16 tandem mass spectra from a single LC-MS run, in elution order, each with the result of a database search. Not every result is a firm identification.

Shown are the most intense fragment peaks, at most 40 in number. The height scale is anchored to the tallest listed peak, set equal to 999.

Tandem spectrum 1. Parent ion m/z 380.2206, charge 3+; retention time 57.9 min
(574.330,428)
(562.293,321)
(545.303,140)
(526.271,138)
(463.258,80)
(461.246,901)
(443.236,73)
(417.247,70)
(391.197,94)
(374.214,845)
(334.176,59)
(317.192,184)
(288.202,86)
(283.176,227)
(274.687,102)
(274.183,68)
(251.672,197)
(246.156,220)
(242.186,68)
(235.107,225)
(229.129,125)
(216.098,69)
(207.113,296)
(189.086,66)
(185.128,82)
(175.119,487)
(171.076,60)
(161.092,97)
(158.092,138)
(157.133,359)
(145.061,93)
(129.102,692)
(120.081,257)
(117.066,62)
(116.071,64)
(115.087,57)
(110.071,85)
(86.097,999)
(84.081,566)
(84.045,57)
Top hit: IKSFVTSGAAR via the M+2 peak
Reliability: 98%
Alternative assignments: n/a
Explained intensity: 67% | Cleavages seen: 7 of 10 | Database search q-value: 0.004 | Observed mass: 1137.640 Da (M+2 peak) | Order taken from the database: I1-K2, S3-V5
Identified fragments:
(574.330,428) = unknown
(562.293,321) = y6
(545.303,140) = unknown
(526.271,138) = unknown
(463.258,80) = unknown
(461.246,901) = y5
(443.236,73) = y5-18
(417.247,70) = unknown
(391.197,94) = unknown
(374.214,845) = y4
(334.176,59) = int(SFV)
(317.192,184) = y3
(288.202,86) = unknown
(283.176,227) = unknown
(274.687,102) = unknown
(274.183,68) = unknown
(251.672,197) = unknown
(246.156,220) = y2
(242.186,68) = b2
(235.107,225) = int(SF)
(229.129,125) = y2-17
(216.098,69) = int(SGA)
(207.113,296) = int(SF-28)
(189.086,66) = int(TS)
(185.128,82) = unknown
(175.119,487) = y1
(171.076,60) = int(TS-18)
(161.092,97) = int(TS-28)
(158.092,138) = y1-17
(157.133,359) = unknown
(145.061,93) = int(SG)
(129.102,692) = unknown
(120.081,257) = F immonium
(117.066,62) = int(SG-28)
(116.071,64) = unknown
(115.087,57) = unknown
(110.071,85) = unknown
(86.097,999) = L/I immonium
(84.081,566) = K-17 immonium
(84.045,57) = unknown

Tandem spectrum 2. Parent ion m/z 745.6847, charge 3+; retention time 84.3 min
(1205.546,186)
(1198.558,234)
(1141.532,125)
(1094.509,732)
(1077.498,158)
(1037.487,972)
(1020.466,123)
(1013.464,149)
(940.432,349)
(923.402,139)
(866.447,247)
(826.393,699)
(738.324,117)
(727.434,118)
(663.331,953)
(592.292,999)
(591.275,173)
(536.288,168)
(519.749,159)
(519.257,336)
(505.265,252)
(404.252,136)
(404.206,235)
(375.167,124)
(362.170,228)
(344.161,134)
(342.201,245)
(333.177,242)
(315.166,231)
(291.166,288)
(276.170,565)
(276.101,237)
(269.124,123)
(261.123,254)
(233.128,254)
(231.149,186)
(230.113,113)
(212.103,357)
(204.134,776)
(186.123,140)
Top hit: KFPYTTQM(+15.99)QGPNYASTAEGK
Reliability: 99%
Alternative assignments: n/a
Explained intensity: 84% | Cleavages seen: 13 of 19 | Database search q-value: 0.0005 | Observed mass: 2234.032 Da | Order taken from the database: K1-F2, P3-Y4, T5-Q7, T16-A17, G19-K20
Identified fragments:
(1205.546,186) = y12-17
(1198.558,234) = b10
(1141.532,125) = b9
(1094.509,732) = y11
(1077.498,158) = unknown
(1037.487,972) = y10
(1020.466,123) = y10-17
(1013.464,149) = b8
(940.432,349) = y9
(923.402,139) = y9-17
(866.447,247) = b7
(826.393,699) = y8
(738.324,117) = unknown
(727.434,118) = unknown
(663.331,953) = y7
(592.292,999) = y6
(591.275,173) = int(PYTTQ)
(536.288,168) = b4
(519.749,159) = unknown
(519.257,336) = unknown
(505.265,252) = y5
(404.252,136) = unknown
(404.206,235) = unknown
(375.167,124) = int(PNY)
(362.170,228) = int(PYT)
(344.161,134) = int(PYT-18)
(342.201,245) = unknown
(333.177,242) = y3
(315.166,231) = y3-18
(291.166,288) = unknown
(276.170,565) = b2
(276.101,237) = int(QM(+15.99))
(269.124,123) = int(GPN)
(261.123,254) = int(PY)
(233.128,254) = int(PY-28)
(231.149,186) = unknown
(230.113,113) = int(TQ)
(212.103,357) = int(PN)
(204.134,776) = y2
(186.123,140) = y2-18

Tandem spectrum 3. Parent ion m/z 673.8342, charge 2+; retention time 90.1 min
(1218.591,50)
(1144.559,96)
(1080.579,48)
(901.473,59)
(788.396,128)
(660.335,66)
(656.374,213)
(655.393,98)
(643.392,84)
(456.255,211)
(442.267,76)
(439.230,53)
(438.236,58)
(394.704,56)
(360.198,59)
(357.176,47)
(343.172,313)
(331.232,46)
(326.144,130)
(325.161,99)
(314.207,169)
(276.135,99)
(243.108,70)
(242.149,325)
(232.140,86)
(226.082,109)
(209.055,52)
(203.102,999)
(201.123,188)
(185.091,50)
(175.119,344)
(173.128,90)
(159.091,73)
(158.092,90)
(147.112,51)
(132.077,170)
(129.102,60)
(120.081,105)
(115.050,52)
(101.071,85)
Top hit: M(+15.99)KEAALQIAGDPS
Reliability: 80%
Alternative assignments: n/a
Observed mass: 1345.654 Da
Identified fragments:
(1218.591,50) = unknown
(1144.559,96) = b11
(1080.579,48) = unknown
(901.473,59) = b8
(788.396,128) = b7
(660.335,66) = b6
(656.374,213) = unknown
(655.393,98) = unknown
(643.392,84) = unknown
(456.255,211) = unknown
(442.267,76) = unknown
(439.230,53) = unknown
(438.236,58) = unknown
(394.704,56) = b7(2+)
(360.198,59) = unknown
(357.176,47) = int(IAGD)
(343.172,313) = unknown
(331.232,46) = unknown
(326.144,130) = unknown
(325.161,99) = unknown
(314.207,169) = unknown
(276.135,99) = b2
(243.108,70) = unknown
(242.149,325) = int(IAG)
(232.140,86) = unknown
(226.082,109) = unknown
(209.055,52) = unknown
(203.102,999) = y2
(201.123,188) = unknown
(185.091,50) = y2-18
(175.119,344) = unknown
(173.128,90) = unknown
(159.091,73) = unknown
(158.092,90) = unknown
(147.112,51) = unknown
(132.077,170) = unknown
(129.102,60) = unknown
(120.081,105) = unknown
(115.050,52) = unknown
(101.071,85) = Q immonium

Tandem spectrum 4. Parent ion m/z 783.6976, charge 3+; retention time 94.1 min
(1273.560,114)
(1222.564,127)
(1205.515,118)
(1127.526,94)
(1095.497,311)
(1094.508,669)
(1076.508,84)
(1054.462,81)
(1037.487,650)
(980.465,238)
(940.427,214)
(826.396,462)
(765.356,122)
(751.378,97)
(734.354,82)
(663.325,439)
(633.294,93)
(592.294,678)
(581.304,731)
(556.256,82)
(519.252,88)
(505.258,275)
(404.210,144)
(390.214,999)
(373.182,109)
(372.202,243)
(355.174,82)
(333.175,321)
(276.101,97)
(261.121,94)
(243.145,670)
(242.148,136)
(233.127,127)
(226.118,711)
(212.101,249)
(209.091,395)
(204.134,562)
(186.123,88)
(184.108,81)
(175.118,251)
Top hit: NKFPYTTQM(+15.99)QGPNYASTAEGK
Reliability: 99%
Alternative assignments: n/a
Explained intensity: 78% | Cleavages seen: 15 of 20 | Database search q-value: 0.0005 | Observed mass: 2348.071 Da | Order taken from the database: N1-K2, P4-T6, T7-Q8, G20-K21
Identified fragments:
(1273.560,114) = unknown
(1222.564,127) = y12
(1205.515,118) = unknown
(1127.526,94) = b9
(1095.497,311) = unknown
(1094.508,669) = y11
(1076.508,84) = y11-18
(1054.462,81) = unknown
(1037.487,650) = y10
(980.465,238) = b8
(940.427,214) = y9
(826.396,462) = y8
(765.356,122) = unknown
(751.378,97) = b6
(734.354,82) = b6-17
(663.325,439) = y7
(633.294,93) = b5-17
(592.294,678) = y6
(581.304,731) = unknown
(556.256,82) = unknown
(519.252,88) = y10(2+)
(505.258,275) = y5
(404.210,144) = y4
(390.214,999) = b3
(373.182,109) = b3-17
(372.202,243) = b3-18
(355.174,82) = unknown
(333.175,321) = y3
(276.101,97) = int(QM(+15.99))
(261.121,94) = int(PY)
(243.145,670) = b2
(242.148,136) = unknown
(233.127,127) = int(PY-28)
(226.118,711) = b2-17
(212.101,249) = int(PN)
(209.091,395) = unknown
(204.134,562) = y2
(186.123,88) = y2-18
(184.108,81) = int(PN-28)
(175.118,251) = unknown

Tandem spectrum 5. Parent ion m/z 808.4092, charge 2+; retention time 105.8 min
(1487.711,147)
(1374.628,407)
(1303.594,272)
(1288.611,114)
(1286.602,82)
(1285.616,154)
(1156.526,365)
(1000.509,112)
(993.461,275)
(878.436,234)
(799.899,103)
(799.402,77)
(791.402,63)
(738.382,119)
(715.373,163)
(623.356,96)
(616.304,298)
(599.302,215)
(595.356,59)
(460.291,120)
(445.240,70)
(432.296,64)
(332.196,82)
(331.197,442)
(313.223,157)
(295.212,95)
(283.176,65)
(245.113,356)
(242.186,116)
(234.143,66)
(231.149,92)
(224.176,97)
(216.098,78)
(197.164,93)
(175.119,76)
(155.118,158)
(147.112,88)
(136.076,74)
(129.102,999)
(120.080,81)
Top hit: KLAFYDYVGNNPSK
Reliability: 99%
Alternative assignments: n/a
Explained intensity: 80% | Cleavages seen: 12 of 13 | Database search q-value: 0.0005 | Observed mass: 1614.804 Da | Order taken from the database: G9-N10
Identified fragments:
(1487.711,147) = y13
(1374.628,407) = y12
(1303.594,272) = y11
(1288.611,114) = unknown
(1286.602,82) = unknown
(1285.616,154) = b11
(1156.526,365) = y10
(1000.509,112) = b8
(993.461,275) = y9
(878.436,234) = y8
(799.899,103) = parent-17(2+)
(799.402,77) = parent-18(2+)
(791.402,63) = unknown
(738.382,119) = b6
(715.373,163) = y7
(623.356,96) = b5
(616.304,298) = y6
(599.302,215) = unknown
(595.356,59) = a5
(460.291,120) = b4
(445.240,70) = y4
(432.296,64) = a4
(332.196,82) = int(LAF)
(331.197,442) = y3
(313.223,157) = b3
(295.212,95) = b3-18
(283.176,65) = unknown
(245.113,356) = unknown
(242.186,116) = b2
(234.143,66) = y2
(231.149,92) = unknown
(224.176,97) = b2-18
(216.098,78) = unknown
(197.164,93) = unknown
(175.119,76) = unknown
(155.118,158) = unknown
(147.112,88) = y1
(136.076,74) = Y immonium
(129.102,999) = y1-18
(120.080,81) = F immonium

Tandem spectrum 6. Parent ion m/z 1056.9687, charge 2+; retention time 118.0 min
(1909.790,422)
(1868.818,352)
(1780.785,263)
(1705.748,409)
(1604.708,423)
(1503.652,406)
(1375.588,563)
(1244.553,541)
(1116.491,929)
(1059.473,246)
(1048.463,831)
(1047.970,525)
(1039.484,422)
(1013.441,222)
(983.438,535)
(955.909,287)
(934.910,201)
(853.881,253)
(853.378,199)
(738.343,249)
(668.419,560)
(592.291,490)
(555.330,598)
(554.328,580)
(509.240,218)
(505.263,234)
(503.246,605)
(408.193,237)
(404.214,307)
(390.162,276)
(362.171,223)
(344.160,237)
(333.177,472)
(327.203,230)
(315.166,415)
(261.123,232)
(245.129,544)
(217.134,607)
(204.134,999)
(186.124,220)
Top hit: unknown
Observed mass: 2111.923 Da

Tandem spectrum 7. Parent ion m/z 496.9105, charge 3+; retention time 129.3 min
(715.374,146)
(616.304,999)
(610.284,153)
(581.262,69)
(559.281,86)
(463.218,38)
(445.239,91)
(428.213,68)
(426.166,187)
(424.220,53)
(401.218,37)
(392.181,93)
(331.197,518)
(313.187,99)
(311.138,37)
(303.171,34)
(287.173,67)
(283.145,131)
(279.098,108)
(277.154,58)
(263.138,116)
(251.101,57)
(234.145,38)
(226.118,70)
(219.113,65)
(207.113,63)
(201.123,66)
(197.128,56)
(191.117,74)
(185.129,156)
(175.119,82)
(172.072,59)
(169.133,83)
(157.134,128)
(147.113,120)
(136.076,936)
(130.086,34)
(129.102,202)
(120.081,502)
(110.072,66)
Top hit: LAFYDYVGNNPSK via the M+1 peak
Reliability: 99%
Alternative assignments: n/a
Explained intensity: 85% | Cleavages seen: 9 of 12 | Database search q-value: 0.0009 | Observed mass: 1487.710 Da (M+1 peak) | Order taken from the database: L1-A2, F3-D5
Identified fragments:
(715.374,146) = y7
(616.304,999) = y6
(610.284,153) = b5
(581.262,69) = unknown
(559.281,86) = y5
(463.218,38) = unknown
(445.239,91) = y4
(428.213,68) = y4-17
(426.166,187) = int(FYD)
(424.220,53) = unknown
(401.218,37) = unknown
(392.181,93) = unknown
(331.197,518) = y3
(313.187,99) = y3-18
(311.138,37) = int(FY)
(303.171,34) = unknown
(287.173,67) = unknown
(283.145,131) = int(FY-28)
(279.098,108) = int(YD)
(277.154,58) = unknown
(263.138,116) = int(YV)
(251.101,57) = int(YD-28)
(234.145,38) = y2
(226.118,70) = unknown
(219.113,65) = int(AF)
(207.113,63) = unknown
(201.123,66) = unknown
(197.128,56) = unknown
(191.117,74) = int(AF-28)
(185.129,156) = b2
(175.119,82) = unknown
(172.072,59) = int(GN)
(169.133,83) = unknown
(157.134,128) = a2
(147.113,120) = y1
(136.076,936) = Y immonium
(130.086,34) = y1-17
(129.102,202) = y1-18
(120.081,502) = F immonium
(110.072,66) = unknown

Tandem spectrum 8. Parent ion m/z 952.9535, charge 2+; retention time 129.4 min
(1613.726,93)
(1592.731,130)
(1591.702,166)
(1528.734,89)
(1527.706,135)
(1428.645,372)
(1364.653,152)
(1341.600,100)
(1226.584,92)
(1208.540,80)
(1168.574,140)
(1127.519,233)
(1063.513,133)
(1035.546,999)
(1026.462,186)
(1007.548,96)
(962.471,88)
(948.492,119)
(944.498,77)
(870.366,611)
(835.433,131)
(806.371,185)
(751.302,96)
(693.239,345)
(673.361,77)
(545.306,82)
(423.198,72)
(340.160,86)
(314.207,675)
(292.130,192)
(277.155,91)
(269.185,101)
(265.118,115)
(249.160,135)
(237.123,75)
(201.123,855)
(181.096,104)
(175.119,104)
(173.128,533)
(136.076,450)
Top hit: SLLYSDITRPGGNM(+15.99)YTT
Reliability: 80%
Alternative assignments: n/a
Observed mass: 1903.892 Da
Identified fragments:
(1613.726,93) = unknown
(1592.731,130) = unknown
(1591.702,166) = y14
(1528.734,89) = unknown
(1527.706,135) = y14-64
(1428.645,372) = y13
(1364.653,152) = y13-64
(1341.600,100) = y12
(1226.584,92) = y11
(1208.540,80) = unknown
(1168.574,140) = unknown
(1127.519,233) = unknown
(1063.513,133) = unknown
(1035.546,999) = unknown
(1026.462,186) = unknown
(1007.548,96) = unknown
(962.471,88) = unknown
(948.492,119) = unknown
(944.498,77) = unknown
(870.366,611) = unknown
(835.433,131) = unknown
(806.371,185) = unknown
(751.302,96) = unknown
(693.239,345) = unknown
(673.361,77) = unknown
(545.306,82) = unknown
(423.198,72) = unknown
(340.160,86) = unknown
(314.207,675) = b3
(292.130,192) = unknown
(277.155,91) = unknown
(269.185,101) = unknown
(265.118,115) = unknown
(249.160,135) = unknown
(237.123,75) = unknown
(201.123,855) = b2
(181.096,104) = unknown
(175.119,104) = unknown
(173.128,533) = a2
(136.076,450) = Y immonium

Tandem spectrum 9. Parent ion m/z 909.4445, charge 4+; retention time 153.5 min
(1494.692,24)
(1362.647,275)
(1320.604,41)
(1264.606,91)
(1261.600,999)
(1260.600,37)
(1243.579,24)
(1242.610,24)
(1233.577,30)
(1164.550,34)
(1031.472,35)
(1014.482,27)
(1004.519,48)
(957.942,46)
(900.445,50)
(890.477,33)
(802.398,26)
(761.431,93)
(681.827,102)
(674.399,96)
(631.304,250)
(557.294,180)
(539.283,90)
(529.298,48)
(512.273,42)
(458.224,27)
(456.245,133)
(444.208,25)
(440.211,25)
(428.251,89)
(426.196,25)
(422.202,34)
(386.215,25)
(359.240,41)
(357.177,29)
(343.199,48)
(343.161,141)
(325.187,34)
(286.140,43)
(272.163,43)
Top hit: RAAEYMTHAPN(+0.98)GSINSVGGIITEPNSGFNYVNPR
Reliability: 40%
Alternative assignments: RAAEYMTHAPNGSIN(+0.98)SVGGIITEPNSGFNYVNPR 10%; RAAEYMTHAPNGSINSVGGIITEPNSGFNYVNPR via the M+1 peak 5%
Observed mass: 3633.749 Da
Identified fragments under the best match:
(1494.692,24) = y13
(1362.647,275) = unknown
(1320.604,41) = unknown
(1264.606,91) = y11
(1261.600,999) = unknown
(1260.600,37) = unknown
(1243.579,24) = unknown
(1242.610,24) = unknown
(1233.577,30) = unknown
(1164.550,34) = unknown
(1031.472,35) = b9
(1014.482,27) = b20(2+)
(1004.519,48) = unknown
(957.942,46) = b19(2+)
(900.445,50) = unknown
(890.477,33) = unknown
(802.398,26) = unknown
(761.431,93) = unknown
(681.827,102) = unknown
(674.399,96) = unknown
(631.304,250) = unknown
(557.294,180) = unknown
(539.283,90) = unknown
(529.298,48) = unknown
(512.273,42) = unknown
(458.224,27) = unknown
(456.245,133) = unknown
(444.208,25) = unknown
(440.211,25) = unknown
(428.251,89) = unknown
(426.196,25) = unknown
(422.202,34) = unknown
(386.215,25) = y3
(359.240,41) = unknown
(357.177,29) = unknown
(343.199,48) = unknown
(343.161,141) = unknown
(325.187,34) = unknown
(286.140,43) = unknown
(272.163,43) = unknown

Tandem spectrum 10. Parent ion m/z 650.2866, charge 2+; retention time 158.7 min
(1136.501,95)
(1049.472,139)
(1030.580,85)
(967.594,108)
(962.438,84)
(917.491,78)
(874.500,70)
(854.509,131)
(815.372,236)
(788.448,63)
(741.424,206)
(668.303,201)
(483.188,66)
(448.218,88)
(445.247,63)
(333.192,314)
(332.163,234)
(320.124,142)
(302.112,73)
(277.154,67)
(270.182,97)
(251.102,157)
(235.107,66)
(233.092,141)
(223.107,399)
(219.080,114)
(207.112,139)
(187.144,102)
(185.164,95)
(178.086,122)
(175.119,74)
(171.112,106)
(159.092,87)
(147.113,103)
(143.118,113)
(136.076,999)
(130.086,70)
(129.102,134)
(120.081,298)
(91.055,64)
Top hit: YSSFFGYDWK
Reliability: 99%
Alternative assignments: n/a
Explained intensity: 67% | Cleavages seen: 8 of 9 | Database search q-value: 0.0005 | Observed mass: 1298.559 Da | Order taken from the database: G6-Y7
Identified fragments:
(1136.501,95) = y9
(1049.472,139) = y8
(1030.580,85) = unknown
(967.594,108) = unknown
(962.438,84) = y7
(917.491,78) = unknown
(874.500,70) = unknown
(854.509,131) = unknown
(815.372,236) = y6
(788.448,63) = unknown
(741.424,206) = unknown
(668.303,201) = y5
(483.188,66) = int(FGYD)
(448.218,88) = y3
(445.247,63) = unknown
(333.192,314) = y2
(332.163,234) = unknown
(320.124,142) = b3-18
(302.112,73) = int(DW)
(277.154,67) = unknown
(270.182,97) = unknown
(251.102,157) = b2
(235.107,66) = int(SF)
(233.092,141) = b2-18
(223.107,399) = a2
(219.080,114) = unknown
(207.112,139) = int(SF-28)
(187.144,102) = unknown
(185.164,95) = unknown
(178.086,122) = unknown
(175.119,74) = unknown
(171.112,106) = unknown
(159.092,87) = W immonium
(147.113,103) = y1
(143.118,113) = unknown
(136.076,999) = Y immonium
(130.086,70) = y1-17
(129.102,134) = y1-18
(120.081,298) = F immonium
(91.055,64) = unknown

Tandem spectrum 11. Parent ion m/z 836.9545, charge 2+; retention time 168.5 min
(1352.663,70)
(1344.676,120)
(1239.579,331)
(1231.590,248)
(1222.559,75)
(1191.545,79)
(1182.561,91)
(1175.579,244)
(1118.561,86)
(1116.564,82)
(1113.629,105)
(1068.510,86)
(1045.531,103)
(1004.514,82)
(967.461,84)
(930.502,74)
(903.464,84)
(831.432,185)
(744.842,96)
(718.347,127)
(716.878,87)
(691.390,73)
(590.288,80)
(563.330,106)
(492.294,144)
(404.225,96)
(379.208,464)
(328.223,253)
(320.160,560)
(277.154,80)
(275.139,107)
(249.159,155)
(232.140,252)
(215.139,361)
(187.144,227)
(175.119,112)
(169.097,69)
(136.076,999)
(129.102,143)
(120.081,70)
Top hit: TLLIDADVLQADAGTR via the M+1 peak
Reliability: 99%
Alternative assignments: n/a
Explained intensity: 30% | Cleavages seen: 11 of 15 | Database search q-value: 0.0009 | Observed mass: 1671.894 Da (M+1 peak) | Order taken from the database: T1-L2, A11-D12, A13-T15
Identified fragments:
(1352.663,70) = unknown
(1344.676,120) = y13
(1239.579,331) = unknown
(1231.590,248) = y12
(1222.559,75) = unknown
(1191.545,79) = unknown
(1182.561,91) = unknown
(1175.579,244) = unknown
(1118.561,86) = unknown
(1116.564,82) = y11
(1113.629,105) = unknown
(1068.510,86) = unknown
(1045.531,103) = y10
(1004.514,82) = unknown
(967.461,84) = unknown
(930.502,74) = y9
(903.464,84) = unknown
(831.432,185) = y8
(744.842,96) = unknown
(718.347,127) = y7
(716.878,87) = unknown
(691.390,73) = unknown
(590.288,80) = y6
(563.330,106) = unknown
(492.294,144) = unknown
(404.225,96) = y4
(379.208,464) = unknown
(328.223,253) = b3
(320.160,560) = unknown
(277.154,80) = unknown
(275.139,107) = unknown
(249.159,155) = unknown
(232.140,252) = unknown
(215.139,361) = b2
(187.144,227) = a2
(175.119,112) = y1
(169.097,69) = unknown
(136.076,999) = unknown
(129.102,143) = unknown
(120.081,70) = unknown

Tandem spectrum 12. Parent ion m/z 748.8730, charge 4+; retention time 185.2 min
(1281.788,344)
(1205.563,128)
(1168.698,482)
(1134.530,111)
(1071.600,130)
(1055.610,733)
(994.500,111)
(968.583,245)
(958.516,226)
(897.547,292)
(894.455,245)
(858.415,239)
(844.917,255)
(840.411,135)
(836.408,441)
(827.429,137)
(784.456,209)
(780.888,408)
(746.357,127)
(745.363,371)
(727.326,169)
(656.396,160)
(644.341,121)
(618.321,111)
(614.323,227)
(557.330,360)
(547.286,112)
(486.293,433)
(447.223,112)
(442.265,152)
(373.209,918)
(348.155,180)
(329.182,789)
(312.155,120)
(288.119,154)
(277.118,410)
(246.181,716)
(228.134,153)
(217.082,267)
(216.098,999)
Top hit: SESGE(+14.02)IAGIFEAVQASDTDLGSKEPVDVK
Reliability: 30%
Alternative assignments: n/a
Observed mass: 2991.463 Da
Identified fragments:
(1281.788,344) = unknown
(1205.563,128) = b12
(1168.698,482) = unknown
(1134.530,111) = b11
(1071.600,130) = y10
(1055.610,733) = unknown
(994.500,111) = y19(2+)
(968.583,245) = unknown
(958.516,226) = y9
(897.547,292) = unknown
(894.455,245) = y17(2+)
(858.415,239) = b9
(844.917,255) = y16(2+)
(840.411,135) = b9-18
(836.408,441) = y16-17(2+)
(827.429,137) = unknown
(784.456,209) = unknown
(780.888,408) = y15(2+)
(746.357,127) = unknown
(745.363,371) = y14(2+)
(727.326,169) = b8-18
(656.396,160) = unknown
(644.341,121) = y12(2+)
(618.321,111) = unknown
(614.323,227) = unknown
(557.330,360) = y5
(547.286,112) = unknown
(486.293,433) = unknown
(447.223,112) = int(GIFE)
(442.265,152) = y4-18
(373.209,918) = unknown
(348.155,180) = int(FEA)
(329.182,789) = unknown
(312.155,120) = int(PVD)
(288.119,154) = int(SGE(+14.02))
(277.118,410) = unknown
(246.181,716) = y2
(228.134,153) = unknown
(217.082,267) = b2
(216.098,999) = unknown

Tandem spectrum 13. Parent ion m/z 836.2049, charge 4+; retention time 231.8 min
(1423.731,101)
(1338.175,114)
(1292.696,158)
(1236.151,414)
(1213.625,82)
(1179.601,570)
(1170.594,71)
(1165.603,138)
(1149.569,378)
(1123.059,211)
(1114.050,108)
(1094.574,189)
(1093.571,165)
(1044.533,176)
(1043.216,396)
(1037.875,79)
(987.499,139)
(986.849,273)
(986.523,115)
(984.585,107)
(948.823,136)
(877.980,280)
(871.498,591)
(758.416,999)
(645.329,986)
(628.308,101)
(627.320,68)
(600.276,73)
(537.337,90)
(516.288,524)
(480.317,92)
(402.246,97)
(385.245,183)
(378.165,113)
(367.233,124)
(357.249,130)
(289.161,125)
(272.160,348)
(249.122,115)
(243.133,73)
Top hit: no reliable match
Observed mass: 3340.790 Da

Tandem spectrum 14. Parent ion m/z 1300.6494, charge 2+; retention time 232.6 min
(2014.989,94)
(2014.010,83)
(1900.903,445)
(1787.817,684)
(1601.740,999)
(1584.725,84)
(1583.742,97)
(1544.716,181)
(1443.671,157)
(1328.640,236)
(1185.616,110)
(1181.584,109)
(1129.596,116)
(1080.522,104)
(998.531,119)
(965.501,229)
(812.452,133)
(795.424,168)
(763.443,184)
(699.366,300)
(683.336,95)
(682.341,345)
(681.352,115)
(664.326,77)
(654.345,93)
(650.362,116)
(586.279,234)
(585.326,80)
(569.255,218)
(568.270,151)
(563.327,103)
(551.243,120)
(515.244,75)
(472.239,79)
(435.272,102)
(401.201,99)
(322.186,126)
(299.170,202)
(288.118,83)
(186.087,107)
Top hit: ANLSEAILWGTDFTDSDLSGALFR via the M+1 peak
Reliability: 90%
Alternative assignments: n/a
Explained intensity: 87% | Cleavages seen: 18 of 23 | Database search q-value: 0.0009 | Observed mass: 2599.284 Da (M+1 peak) | Order taken from the database: A1-N2, S4-E5, S16-D17, G20-A21, F23-R24
Identified fragments:
(2014.989,94) = unknown
(2014.010,83) = unknown
(1900.903,445) = y17
(1787.817,684) = y16
(1601.740,999) = y15
(1584.725,84) = y15-17
(1583.742,97) = y15-18
(1544.716,181) = y14
(1443.671,157) = y13
(1328.640,236) = y12
(1185.616,110) = unknown
(1181.584,109) = y11
(1129.596,116) = unknown
(1080.522,104) = y10
(998.531,119) = b9
(965.501,229) = y9
(812.452,133) = b8
(795.424,168) = b8-17
(763.443,184) = y7
(699.366,300) = b7
(683.336,95) = unknown
(682.341,345) = b7-17
(681.352,115) = b7-18
(664.326,77) = unknown
(654.345,93) = unknown
(650.362,116) = y6
(586.279,234) = b6
(585.326,80) = unknown
(569.255,218) = b6-17
(568.270,151) = b6-18
(563.327,103) = y5
(551.243,120) = unknown
(515.244,75) = b5
(472.239,79) = unknown
(435.272,102) = y3
(401.201,99) = int(LSEA)
(322.186,126) = y2
(299.170,202) = b3
(288.118,83) = int(SEA)
(186.087,107) = b2

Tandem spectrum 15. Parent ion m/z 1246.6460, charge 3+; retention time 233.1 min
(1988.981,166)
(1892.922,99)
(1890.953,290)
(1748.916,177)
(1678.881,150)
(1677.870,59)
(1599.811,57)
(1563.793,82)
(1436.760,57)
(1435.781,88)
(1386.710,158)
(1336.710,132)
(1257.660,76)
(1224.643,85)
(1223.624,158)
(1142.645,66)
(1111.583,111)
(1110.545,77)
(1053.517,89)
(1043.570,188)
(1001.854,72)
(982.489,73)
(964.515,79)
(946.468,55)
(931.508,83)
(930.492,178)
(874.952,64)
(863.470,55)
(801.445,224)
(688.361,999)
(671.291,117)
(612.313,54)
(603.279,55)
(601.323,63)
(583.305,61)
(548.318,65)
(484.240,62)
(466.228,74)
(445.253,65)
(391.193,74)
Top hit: YRGMYPTLAGLIVQNAPYDKVEDVLEIPSLSER via the M+1 peak
Reliability: 99%
Alternative assignments: n/a
Explained intensity: 69% | Cleavages seen: 18 of 32 | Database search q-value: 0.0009 | Observed mass: 3736.916 Da (M+1 peak) | Order taken from the database: Y1-Y5, P6-L8, Q14-N15, Y18-V21, P28-L30, S31-R33
Identified fragments:
(1988.981,166) = y17
(1892.922,99) = unknown
(1890.953,290) = unknown
(1748.916,177) = b16
(1678.881,150) = b15 isotope
(1677.870,59) = b15
(1599.811,57) = unknown
(1563.793,82) = unknown
(1436.760,57) = unknown
(1435.781,88) = b13
(1386.710,158) = y12
(1336.710,132) = b12
(1257.660,76) = y11
(1224.643,85) = unknown
(1223.624,158) = b11
(1142.645,66) = y10
(1111.583,111) = unknown
(1110.545,77) = b10
(1053.517,89) = b9
(1043.570,188) = y9
(1001.854,72) = unknown
(982.489,73) = b8
(964.515,79) = unknown
(946.468,55) = y16(2+)
(931.508,83) = unknown
(930.492,178) = y8
(874.952,64) = b16(2+)
(863.470,55) = unknown
(801.445,224) = y7
(688.361,999) = y6
(671.291,117) = b5
(612.313,54) = b11(2+)
(603.279,55) = unknown
(601.323,63) = unknown
(583.305,61) = unknown
(548.318,65) = unknown
(484.240,62) = unknown
(466.228,74) = unknown
(445.253,65) = unknown
(391.193,74) = y3

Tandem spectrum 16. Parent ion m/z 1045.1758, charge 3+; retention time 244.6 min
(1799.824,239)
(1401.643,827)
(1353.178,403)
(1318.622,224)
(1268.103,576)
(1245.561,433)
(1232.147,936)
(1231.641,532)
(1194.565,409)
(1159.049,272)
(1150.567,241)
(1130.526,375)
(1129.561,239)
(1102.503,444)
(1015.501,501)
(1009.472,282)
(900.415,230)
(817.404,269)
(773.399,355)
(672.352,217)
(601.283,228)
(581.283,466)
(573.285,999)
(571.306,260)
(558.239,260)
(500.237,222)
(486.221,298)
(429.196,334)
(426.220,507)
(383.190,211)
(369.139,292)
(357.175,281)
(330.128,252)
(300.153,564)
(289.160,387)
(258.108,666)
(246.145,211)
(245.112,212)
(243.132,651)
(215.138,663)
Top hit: none found
Observed mass: 3132.506 Da

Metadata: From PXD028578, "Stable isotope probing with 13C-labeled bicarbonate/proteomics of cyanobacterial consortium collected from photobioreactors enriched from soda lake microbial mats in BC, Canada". The sample was obtained from Phormidium sp. OSCR. Cell pellets lysed in SDT buffer with bead beating and heating; FASP tryptic digestion; nanoLC on 50 cm PepMap C18 column, 260 min gradient, Q Exactive Plus Orbitrap; 13C/12C of peptides by Calis-p. Conditions of this sample: material: cell pellet; treatment: 13C-bicarbonate (2% 13C); setting: stirred photobioreactor, 16:8 h light:dark. Enzyme used for proteolysis: trypsin. How were the ions fragmented? By HCD.